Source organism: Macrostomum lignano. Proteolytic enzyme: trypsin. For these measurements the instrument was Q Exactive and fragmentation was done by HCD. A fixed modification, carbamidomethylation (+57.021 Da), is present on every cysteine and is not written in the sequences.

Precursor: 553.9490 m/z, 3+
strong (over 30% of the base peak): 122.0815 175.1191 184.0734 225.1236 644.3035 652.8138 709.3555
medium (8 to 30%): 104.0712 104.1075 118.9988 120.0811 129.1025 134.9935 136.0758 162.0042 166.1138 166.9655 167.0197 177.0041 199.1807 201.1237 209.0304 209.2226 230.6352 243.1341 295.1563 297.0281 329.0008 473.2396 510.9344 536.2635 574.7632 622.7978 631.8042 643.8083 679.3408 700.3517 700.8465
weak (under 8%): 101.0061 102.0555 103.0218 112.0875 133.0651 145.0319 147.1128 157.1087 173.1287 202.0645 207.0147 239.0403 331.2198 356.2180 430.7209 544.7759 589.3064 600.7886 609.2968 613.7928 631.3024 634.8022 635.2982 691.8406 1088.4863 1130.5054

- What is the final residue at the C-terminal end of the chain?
  Arginine, R.

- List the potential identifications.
  (ac)-SLLSEVERDEERR
Confidence: 99%
Close rivals: none

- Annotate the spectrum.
  m/z 652.81: y10++
m/z 175.12: y1
m/z 225.12: b2-H2O
m/z 644.30: y10-NH3++
m/z 709.36: y11++
m/z 643.81: y10-H2O++
m/z 700.85: y11-NH3++
m/z 243.13: b2
m/z 295.16: y4++
m/z 700.35: y11-H2O++
m/z 166.11: y2++
m/z 230.64: y3++
m/z 510.93: y12+++
m/z 473.24: y11+++
m/z 201.12: LS internal
m/z 609.30: y9++
m/z 112.09: Imm-R-NH3
m/z 102.06: a1
m/z 544.78: y8++
m/z 173.13: LS-CO internal
m/z 331.22: y2
m/z 600.79: b10++
m/z 356.22: b3
m/z 430.72: y6++
m/z 157.11: y1-H2O
m/z 589.31: y4